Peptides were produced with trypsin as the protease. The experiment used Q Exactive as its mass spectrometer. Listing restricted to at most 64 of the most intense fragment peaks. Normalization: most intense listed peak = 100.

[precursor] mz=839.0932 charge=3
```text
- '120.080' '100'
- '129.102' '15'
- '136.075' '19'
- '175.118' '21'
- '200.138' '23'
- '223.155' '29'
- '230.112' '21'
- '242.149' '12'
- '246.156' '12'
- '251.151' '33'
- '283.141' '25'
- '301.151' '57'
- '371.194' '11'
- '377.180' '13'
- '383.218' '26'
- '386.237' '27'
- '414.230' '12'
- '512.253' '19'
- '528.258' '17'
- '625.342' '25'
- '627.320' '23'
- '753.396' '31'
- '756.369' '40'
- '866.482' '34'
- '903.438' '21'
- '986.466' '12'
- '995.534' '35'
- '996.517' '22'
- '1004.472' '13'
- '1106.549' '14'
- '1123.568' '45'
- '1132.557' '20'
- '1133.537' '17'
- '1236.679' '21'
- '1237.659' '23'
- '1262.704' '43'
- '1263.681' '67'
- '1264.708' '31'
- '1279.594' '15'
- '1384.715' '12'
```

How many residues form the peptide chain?
20 residues in total.

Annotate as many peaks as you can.
120.080: imm. F, 136.075: imm. Y, 175.118: y1, 223.155: a2, 230.112: internal-TQ, 242.149: internal-LQ, 246.156: y2, 251.151: b2, 371.194: internal-LQE, 377.180: internal-NYV, 383.218: y3, 512.253: y4, 528.258: b4, 625.342: y5, 627.320: b5, 753.396: y6, 756.369: b6, 866.482: y7, 903.438: b7, 986.466: b8-H2O, 995.534: y8, 1004.472: b8, 1106.549: y9-NH3, 1123.568: y9, 1132.557: b9, 1236.679: y10, 1279.594: b10

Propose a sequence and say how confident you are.
HLNYVEFTQFLQELQLEHAR
Certainty: very high

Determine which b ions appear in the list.
b2, b4, b5, b6, b7, b8, b9 and b10.

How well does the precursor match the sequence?
Theory gives m/z 839.0958; the error is then -3.1 ppm.

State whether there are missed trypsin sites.
The peptide contains none.